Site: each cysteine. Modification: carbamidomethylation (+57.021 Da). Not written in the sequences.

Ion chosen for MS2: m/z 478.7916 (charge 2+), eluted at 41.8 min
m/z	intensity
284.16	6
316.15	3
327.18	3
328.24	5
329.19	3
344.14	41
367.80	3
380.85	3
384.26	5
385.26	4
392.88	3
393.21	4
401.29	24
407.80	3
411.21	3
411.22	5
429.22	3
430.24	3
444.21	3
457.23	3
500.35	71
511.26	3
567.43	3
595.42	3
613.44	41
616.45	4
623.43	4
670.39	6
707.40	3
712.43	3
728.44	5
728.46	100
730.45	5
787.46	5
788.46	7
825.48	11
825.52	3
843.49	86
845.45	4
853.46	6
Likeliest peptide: LDDLVLLR
Reliability: 99%
Other possibilities: none found
Intensity explained: 76%
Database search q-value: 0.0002
Neutral mass: 955.569 Da
Peptide ends: one end was not made by the enzyme
Residues the ladder does not order: L6-R8
Labelled peaks:
a3: 316.15
b3: 344.14
y3: 401.29
b4: 457.23
y4: 500.35
y5: 613.44
y6: 728.46
y7-H2O: 825.48
y7: 843.49

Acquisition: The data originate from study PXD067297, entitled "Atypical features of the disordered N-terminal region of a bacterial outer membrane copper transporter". The material is from Caulobacter vibrioides NA1000. Protein cleavage by trypsin. These spectra were measured on timsTOF Pro.